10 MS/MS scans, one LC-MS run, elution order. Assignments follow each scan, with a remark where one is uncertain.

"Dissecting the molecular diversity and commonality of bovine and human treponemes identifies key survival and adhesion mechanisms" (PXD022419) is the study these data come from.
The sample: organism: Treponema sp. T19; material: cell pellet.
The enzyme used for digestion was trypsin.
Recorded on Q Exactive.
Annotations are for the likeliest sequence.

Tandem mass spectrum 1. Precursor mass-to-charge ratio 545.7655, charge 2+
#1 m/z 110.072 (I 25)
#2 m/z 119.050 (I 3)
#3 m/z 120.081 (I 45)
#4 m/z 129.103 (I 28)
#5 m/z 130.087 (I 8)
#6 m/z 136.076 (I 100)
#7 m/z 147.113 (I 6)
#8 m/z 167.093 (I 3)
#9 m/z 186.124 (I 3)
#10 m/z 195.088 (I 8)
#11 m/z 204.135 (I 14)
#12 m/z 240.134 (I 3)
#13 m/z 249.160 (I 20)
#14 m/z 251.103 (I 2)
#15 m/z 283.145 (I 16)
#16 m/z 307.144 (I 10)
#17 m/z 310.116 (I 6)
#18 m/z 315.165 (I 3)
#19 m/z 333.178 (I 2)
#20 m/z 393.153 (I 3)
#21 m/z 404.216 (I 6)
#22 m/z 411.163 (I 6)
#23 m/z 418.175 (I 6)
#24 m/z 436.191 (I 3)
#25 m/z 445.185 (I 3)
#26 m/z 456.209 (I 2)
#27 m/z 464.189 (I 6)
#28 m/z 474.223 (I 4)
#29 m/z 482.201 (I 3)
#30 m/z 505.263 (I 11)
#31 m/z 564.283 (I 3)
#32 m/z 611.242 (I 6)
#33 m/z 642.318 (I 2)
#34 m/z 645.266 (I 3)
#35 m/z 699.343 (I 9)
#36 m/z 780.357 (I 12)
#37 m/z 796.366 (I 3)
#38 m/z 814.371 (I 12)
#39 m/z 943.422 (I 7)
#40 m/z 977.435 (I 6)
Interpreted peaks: none
Sequence: no confident match

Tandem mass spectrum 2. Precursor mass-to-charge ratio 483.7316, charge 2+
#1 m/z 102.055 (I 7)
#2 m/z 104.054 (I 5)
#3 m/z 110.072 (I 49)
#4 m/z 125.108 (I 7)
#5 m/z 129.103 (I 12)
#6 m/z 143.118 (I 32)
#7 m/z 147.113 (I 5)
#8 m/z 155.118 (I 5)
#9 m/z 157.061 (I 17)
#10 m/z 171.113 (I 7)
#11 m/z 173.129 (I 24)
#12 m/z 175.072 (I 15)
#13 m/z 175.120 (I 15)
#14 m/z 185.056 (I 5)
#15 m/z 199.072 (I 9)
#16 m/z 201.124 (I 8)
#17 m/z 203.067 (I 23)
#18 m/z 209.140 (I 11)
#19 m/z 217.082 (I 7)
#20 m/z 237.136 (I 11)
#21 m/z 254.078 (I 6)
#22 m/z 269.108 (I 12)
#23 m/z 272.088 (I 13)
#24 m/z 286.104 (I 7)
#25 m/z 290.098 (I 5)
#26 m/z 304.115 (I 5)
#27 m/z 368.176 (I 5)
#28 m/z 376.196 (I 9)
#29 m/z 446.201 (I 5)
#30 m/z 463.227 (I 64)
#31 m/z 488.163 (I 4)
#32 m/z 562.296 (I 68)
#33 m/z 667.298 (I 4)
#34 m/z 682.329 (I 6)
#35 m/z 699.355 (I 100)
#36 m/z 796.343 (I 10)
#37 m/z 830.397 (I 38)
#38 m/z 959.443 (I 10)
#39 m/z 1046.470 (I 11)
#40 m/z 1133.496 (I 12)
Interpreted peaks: none
Sequence: not identified
Part of the spectrum fits: LSDSSEMHVSSNR, 3+, precursor 483.56. Ions: 175.120 (y1); 201.124 (b2); 376.196 (y3); 463.227 (y4); 562.296 (y5); 699.355 (y6); 830.397 (y7); 959.443 (y8); 1046.470 (y9); 1133.496 (y10)

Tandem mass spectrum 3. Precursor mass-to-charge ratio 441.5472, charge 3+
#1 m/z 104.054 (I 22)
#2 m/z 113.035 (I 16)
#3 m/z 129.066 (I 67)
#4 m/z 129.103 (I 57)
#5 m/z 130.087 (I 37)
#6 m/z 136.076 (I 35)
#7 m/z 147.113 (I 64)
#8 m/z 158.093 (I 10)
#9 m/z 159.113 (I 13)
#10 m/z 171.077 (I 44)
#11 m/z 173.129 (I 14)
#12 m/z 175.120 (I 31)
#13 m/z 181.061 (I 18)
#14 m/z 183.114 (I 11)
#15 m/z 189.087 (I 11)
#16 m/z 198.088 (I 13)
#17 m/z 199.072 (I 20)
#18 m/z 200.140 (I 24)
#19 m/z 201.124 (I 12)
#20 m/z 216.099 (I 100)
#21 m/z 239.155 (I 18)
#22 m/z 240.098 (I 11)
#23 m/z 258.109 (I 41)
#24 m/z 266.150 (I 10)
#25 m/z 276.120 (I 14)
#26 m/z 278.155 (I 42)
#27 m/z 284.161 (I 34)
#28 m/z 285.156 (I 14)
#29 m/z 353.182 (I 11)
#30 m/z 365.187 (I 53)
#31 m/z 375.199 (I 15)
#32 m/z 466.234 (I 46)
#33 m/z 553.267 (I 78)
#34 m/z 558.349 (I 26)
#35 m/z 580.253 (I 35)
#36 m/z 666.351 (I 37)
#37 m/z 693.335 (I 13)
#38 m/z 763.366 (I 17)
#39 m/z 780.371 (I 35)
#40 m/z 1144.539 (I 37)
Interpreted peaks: none
Sequence: no reliable match

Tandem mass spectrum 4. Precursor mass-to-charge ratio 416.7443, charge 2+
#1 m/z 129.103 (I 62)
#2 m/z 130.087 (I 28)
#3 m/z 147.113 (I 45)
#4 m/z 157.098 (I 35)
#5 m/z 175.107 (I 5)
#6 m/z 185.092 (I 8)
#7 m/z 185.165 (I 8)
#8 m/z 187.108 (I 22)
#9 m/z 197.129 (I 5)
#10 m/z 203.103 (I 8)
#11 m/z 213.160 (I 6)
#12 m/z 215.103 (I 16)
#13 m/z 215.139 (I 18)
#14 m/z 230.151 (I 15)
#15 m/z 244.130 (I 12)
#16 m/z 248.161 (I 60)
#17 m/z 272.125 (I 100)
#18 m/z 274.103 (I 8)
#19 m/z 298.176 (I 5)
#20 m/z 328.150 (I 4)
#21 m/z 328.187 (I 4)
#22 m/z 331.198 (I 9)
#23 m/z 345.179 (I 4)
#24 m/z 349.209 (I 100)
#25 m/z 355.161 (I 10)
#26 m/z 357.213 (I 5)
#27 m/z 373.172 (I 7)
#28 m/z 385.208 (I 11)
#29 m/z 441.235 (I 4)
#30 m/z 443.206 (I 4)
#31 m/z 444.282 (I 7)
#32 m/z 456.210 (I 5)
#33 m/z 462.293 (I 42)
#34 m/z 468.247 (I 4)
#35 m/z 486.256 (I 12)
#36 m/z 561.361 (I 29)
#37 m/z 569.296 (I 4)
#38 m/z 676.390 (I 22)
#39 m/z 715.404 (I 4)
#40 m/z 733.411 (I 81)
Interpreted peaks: 129.103 (a2); 130.087 (y1-NH3); 147.113 (y1); 157.098 (b2); 175.107 (TT-CO internal); 185.092 (TT-H2O internal); 185.165 (VI-CO internal); 187.108 (DV-CO internal); 197.129 (IT-H2O internal); 203.103 (TT internal); 213.160 (VI internal); 215.103 (DV internal); 215.139 (IT internal); 230.151 (y2-H2O); 244.130 (a3); 248.161 (y2); 272.125 (b3); 328.187 (DVI internal); 331.198 (y3-H2O); 349.209 (y3); 385.208 (GDVI internal); 444.282 (y4-H2O); 462.293 (y4); 561.361 (y5); 676.390 (y6); 715.404 (y7-H2O); 733.411 (y7)
Sequence: VGDVITTK, probability 0.99
Cleavages seen: 7 of 7; Protein match: Small ribosomal subunit protein uS4 (rpsD, A0AA87NLE2)

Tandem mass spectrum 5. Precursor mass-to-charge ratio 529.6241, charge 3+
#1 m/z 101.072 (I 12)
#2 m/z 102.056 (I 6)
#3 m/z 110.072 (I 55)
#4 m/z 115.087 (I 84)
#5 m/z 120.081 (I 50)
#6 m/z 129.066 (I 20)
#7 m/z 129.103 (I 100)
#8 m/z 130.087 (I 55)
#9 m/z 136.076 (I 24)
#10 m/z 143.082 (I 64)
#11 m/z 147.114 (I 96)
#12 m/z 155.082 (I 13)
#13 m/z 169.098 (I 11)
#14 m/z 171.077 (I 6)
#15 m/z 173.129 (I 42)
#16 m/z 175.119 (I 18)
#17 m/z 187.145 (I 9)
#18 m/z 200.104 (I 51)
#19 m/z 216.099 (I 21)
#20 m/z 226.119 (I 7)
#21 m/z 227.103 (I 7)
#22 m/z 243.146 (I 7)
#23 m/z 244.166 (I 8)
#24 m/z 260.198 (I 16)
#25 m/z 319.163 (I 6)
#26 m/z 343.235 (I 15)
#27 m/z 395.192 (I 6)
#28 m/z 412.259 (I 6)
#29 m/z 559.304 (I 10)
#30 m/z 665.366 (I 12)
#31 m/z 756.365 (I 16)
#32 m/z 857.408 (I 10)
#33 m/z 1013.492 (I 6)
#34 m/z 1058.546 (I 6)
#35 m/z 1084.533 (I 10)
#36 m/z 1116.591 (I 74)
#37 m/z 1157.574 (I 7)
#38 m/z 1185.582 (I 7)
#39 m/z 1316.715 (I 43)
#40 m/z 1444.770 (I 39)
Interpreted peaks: 101.072 (AG-CO internal); 102.056 (imm(E)); 115.087 (a2); 129.066 (AG internal); 129.103 (y1-H2O); 130.087 (y1-NH3); 143.082 (b2); 147.114 (y1); 169.098 (PA internal); 200.104 (b3); 216.099 (GAS internal); 260.198 (y2); 343.235 (y3-H2O); 1116.591 (y11); 1316.715 (y13); 1444.770 (y15)
Sequence: AAGASIGSSRPAAETLK, probability 0.90
Cleavages seen: 6 of 16; Protein match: Rubredoxin-like domain-containing protein (HMPREF9195_02254, A0AA87NK98)

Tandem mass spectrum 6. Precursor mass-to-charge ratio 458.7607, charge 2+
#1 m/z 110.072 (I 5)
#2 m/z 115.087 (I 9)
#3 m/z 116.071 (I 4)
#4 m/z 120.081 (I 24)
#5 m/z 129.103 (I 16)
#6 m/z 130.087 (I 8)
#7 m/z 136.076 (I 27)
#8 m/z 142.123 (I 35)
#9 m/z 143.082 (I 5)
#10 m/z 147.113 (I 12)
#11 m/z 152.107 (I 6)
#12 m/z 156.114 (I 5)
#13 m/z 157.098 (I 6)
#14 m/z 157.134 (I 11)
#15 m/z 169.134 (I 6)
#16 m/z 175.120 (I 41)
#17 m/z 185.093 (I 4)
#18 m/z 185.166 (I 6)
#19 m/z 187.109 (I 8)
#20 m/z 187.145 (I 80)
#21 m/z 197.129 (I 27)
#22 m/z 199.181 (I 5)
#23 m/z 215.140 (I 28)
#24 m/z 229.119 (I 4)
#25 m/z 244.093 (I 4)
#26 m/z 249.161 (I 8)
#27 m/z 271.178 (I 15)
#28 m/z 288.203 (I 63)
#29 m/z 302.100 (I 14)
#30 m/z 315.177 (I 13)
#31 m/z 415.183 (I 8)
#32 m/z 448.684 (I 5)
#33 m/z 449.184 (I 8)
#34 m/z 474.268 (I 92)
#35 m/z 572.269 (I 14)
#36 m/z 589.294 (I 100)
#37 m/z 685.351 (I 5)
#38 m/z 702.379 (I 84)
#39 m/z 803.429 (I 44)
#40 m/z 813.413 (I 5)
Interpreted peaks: 175.120 (y1); 187.145 (a2); 197.129 (b2-H2O); 215.140 (b2); 229.119 (LD internal); 415.183 (DGLE internal); 474.268 (y4); 572.269 (y5-NH3); 589.294 (y5); 685.351 (y6-NH3); 702.379 (y6); 803.429 (y7)
Sequence: ITLDGLER, probability 0.90
Cleavages seen: 5 of 7; Protein match: Outer membrane protein TolC (SAMN04487775_105110, A0A1I3KR70)

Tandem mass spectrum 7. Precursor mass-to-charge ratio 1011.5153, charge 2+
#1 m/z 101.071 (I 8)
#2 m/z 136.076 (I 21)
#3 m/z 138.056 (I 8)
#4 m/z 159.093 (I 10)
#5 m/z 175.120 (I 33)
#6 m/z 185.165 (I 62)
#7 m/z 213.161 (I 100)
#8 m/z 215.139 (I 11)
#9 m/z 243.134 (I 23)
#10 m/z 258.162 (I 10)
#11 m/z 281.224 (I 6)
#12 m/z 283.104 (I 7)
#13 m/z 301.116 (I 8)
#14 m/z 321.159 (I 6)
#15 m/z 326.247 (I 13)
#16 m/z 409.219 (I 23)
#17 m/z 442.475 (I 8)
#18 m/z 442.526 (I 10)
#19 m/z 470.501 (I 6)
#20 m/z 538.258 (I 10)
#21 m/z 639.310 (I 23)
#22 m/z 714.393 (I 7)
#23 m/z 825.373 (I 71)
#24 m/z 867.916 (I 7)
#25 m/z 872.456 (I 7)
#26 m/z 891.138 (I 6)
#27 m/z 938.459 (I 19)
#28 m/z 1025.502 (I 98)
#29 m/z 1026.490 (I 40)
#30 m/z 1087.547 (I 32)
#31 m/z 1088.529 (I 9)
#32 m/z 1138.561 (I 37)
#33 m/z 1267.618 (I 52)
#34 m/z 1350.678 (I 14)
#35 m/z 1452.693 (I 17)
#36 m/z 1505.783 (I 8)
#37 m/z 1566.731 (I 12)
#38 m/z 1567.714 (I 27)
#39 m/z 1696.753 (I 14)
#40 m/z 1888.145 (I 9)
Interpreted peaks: none
Sequence: none found

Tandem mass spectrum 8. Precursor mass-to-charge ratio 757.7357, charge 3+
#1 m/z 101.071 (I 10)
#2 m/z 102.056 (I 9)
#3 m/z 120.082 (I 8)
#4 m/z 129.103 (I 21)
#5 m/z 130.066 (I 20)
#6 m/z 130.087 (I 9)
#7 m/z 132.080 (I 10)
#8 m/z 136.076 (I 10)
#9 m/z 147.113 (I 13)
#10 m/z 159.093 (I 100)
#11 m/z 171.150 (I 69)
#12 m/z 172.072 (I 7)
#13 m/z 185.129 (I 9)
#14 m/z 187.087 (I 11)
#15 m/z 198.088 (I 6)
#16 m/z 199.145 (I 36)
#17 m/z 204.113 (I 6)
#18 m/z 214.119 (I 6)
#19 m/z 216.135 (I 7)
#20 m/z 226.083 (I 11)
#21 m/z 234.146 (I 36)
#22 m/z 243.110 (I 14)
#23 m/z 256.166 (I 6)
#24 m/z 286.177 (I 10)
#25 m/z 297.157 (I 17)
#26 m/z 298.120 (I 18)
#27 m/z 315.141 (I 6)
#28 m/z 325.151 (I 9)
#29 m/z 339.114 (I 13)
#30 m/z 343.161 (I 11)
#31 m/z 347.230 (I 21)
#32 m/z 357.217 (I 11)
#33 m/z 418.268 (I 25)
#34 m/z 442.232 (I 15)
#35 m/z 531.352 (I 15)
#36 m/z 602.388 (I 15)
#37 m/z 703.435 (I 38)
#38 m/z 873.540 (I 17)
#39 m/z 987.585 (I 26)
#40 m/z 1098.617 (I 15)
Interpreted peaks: none
Sequence: no peptide assigned
Part of the spectrum fits: VVEGGVNQGEWQNGLTALALSK, 3+, precursor 757.40. Ions: 147.113 (y1); 199.145 (b2); 234.146 (y2); 347.230 (y3); 418.268 (y4); 442.232 (b5); 531.352 (y5); 602.388 (y6); 703.435 (y7); 873.540 (y9); 987.585 (y10)

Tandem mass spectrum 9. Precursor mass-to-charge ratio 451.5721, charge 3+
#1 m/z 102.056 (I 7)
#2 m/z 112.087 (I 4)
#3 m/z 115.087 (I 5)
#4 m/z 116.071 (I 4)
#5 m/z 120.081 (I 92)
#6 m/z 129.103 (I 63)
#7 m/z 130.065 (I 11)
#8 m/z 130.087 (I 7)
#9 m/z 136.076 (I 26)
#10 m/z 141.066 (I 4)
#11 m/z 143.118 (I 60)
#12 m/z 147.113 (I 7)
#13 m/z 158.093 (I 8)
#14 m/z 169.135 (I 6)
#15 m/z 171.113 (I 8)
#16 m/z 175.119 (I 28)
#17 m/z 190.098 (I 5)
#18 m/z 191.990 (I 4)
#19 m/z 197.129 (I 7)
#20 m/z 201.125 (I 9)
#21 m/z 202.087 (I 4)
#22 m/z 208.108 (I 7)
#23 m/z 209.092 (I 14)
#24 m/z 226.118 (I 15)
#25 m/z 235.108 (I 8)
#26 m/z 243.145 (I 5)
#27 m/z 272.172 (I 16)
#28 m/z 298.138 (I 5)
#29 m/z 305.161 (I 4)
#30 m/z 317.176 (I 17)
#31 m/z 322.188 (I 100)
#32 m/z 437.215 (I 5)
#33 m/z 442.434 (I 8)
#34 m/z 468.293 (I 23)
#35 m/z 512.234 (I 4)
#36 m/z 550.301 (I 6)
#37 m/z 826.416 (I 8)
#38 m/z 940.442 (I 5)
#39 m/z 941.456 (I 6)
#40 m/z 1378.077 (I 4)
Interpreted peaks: 102.056 (imm(E)); 112.087 (imm(R-NH3)); 120.081 (imm(F)); 143.118 (a2); 158.093 (y1-NH3); 171.113 (b2); 175.119 (y1); 243.145 (NK internal); 305.161 (y2-NH3); 322.188 (y2); 437.215 (y3); 550.301 (y4); 826.416 (y6); 940.442 (y7)
Sequence: AVNKNFELDFR, probability 0.98
Cleavages seen: 7 of 10; Protein match: ABC transporter substrate-binding protein PnrA-like domain-containing protein (HMPREF9195_01007, A0AA87NMG1)

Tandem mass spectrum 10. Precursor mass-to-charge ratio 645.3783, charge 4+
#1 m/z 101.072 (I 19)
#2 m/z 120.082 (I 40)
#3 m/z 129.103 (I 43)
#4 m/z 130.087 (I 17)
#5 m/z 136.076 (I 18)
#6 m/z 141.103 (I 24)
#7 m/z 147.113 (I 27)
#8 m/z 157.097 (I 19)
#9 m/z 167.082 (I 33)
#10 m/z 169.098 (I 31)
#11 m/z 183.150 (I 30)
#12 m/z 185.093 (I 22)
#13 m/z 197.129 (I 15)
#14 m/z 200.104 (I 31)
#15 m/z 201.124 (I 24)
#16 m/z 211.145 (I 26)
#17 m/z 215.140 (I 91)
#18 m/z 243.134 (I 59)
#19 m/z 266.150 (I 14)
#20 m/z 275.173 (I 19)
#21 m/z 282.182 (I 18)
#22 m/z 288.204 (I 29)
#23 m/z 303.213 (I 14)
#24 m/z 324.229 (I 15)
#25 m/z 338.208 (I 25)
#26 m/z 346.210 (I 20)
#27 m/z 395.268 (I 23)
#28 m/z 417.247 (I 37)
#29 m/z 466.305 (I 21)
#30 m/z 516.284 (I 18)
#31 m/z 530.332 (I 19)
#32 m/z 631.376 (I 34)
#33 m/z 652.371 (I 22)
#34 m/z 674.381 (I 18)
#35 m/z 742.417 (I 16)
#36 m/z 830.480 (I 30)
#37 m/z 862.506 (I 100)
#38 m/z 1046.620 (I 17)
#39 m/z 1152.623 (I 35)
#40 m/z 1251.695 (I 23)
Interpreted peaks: none
Sequence: not identified